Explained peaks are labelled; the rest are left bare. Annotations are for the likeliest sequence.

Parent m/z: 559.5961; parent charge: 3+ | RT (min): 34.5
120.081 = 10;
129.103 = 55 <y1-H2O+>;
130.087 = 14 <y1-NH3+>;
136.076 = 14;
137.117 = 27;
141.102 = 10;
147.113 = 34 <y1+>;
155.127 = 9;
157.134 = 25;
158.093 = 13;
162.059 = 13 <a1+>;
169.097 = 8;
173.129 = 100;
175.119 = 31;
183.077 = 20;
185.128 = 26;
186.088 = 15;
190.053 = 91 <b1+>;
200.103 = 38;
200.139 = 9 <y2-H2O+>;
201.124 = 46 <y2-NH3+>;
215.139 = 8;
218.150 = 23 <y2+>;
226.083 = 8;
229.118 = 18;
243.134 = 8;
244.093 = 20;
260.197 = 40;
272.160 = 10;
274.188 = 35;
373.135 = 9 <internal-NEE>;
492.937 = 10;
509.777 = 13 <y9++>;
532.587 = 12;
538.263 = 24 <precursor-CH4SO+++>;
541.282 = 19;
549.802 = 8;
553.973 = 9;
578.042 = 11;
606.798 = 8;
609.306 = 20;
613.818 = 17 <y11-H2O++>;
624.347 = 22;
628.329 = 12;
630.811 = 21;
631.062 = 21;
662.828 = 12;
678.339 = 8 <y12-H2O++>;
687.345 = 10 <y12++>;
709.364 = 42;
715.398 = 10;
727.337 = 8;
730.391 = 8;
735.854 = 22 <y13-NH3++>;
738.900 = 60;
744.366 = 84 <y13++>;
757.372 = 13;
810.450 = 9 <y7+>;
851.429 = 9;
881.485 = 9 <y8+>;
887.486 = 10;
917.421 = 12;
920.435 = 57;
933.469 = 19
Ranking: {"(+42.01)-M(+15.99)NEEPHAHENLVAK": "high, 99%"}
Mods: acetylation on the N-terminus and oxidation on M1; Elemental formula: C70H109N21O25S; Share of listed intensity explained: 35%; From protein: Probable peptidoglycan muropeptide transporter SLC46 (SLC46, A1Z7R6); Organism: Drosophila melanogaster

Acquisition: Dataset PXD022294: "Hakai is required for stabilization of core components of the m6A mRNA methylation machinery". The biological source of the sample is Drosophila melanogaster. Cleavage enzyme: trypsin. Run on Q Exactive Plus, fragmented with HCD.